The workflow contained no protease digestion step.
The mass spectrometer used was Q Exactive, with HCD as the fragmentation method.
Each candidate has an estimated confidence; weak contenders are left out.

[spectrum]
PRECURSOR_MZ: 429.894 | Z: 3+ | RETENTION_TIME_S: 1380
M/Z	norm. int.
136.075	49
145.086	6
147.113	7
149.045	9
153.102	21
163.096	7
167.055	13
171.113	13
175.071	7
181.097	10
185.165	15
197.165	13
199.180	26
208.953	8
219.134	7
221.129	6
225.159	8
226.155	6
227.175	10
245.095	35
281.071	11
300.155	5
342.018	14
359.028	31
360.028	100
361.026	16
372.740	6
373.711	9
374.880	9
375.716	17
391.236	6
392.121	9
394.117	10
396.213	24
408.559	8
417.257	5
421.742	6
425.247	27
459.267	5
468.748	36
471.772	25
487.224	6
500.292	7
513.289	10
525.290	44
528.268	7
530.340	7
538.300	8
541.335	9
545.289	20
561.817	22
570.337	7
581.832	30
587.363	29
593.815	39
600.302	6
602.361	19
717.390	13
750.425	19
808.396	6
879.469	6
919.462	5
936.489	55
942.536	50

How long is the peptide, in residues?
Its length is 11 residues.

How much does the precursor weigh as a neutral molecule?
First m/z − 1.00728, then × 3: 1286.660 Da.

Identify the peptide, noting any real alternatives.
TPM[+15.9949]PKDVRQSL, 99%

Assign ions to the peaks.
171.113 [a2] | 181.097 [b2-H2O] | 219.134 [y2] | 396.213 [y10 3+] | 471.772 [y8 2+] | 513.289 [y9-CH4SO 2+] | 545.289 [y9 2+] | 561.817 [y10-CH4SO 2+] | 593.815 [y10 2+] | 602.361 [y5] | 717.390 [y6] | 942.536 [y8]